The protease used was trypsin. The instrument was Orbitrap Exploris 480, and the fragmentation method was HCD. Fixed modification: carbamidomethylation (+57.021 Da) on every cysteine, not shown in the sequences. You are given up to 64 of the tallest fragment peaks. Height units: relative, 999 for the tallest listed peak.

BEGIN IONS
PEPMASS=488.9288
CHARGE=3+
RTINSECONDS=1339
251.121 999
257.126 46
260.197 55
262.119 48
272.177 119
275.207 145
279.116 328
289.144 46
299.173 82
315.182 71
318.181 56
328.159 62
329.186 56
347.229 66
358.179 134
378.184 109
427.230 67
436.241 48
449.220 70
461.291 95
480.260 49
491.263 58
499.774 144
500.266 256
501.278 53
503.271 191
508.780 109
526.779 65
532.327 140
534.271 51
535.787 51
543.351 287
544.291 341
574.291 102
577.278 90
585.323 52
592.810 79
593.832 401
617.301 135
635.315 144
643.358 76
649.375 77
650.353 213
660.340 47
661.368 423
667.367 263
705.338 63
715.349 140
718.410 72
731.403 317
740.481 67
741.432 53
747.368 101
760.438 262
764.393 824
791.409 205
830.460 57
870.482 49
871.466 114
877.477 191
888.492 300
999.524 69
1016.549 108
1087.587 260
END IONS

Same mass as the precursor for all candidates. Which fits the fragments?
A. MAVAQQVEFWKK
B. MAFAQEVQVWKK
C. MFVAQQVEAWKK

(C)
Matching the b and y ions to the spectrum gives 3 for A, 3 for B and 17 for C.

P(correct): 99%
What each peak is: 275.207 -> y2 | 461.291 -> y3 | 532.327 -> y4 | 661.368 -> y5 | 760.438 -> y6 | 888.492 -> y7 | 1016.549 -> y8 | 508.780 -> y8^2+ | 1087.587 -> y9 | 544.291 -> y9^2+ | 593.832 -> y10^2+ | 667.367 -> y11^2+ | 279.116 -> b2 | 378.184 -> b3 | 449.220 -> b4 | 577.278 -> b5 | 705.338 -> b6 | 643.358 -> y5-H2O | 870.482 -> y7-H2O | 871.466 -> y7-NH3 | 436.241 -> y7-NH3^2+ | 999.524 -> y8-NH3 | 499.774 -> y8-H2O^2+ | 500.266 -> y8-NH3^2+ | 535.787 -> y9-NH3^2+ | 585.323 -> y10-NH3^2+ | 251.121 -> a2 | 257.126 -> internal QQ | 299.173 -> internal VAQ | 315.182 -> internal WK | 318.181 -> internal FVA | 328.159 -> internal AQQ | 427.230 -> internal VAQQ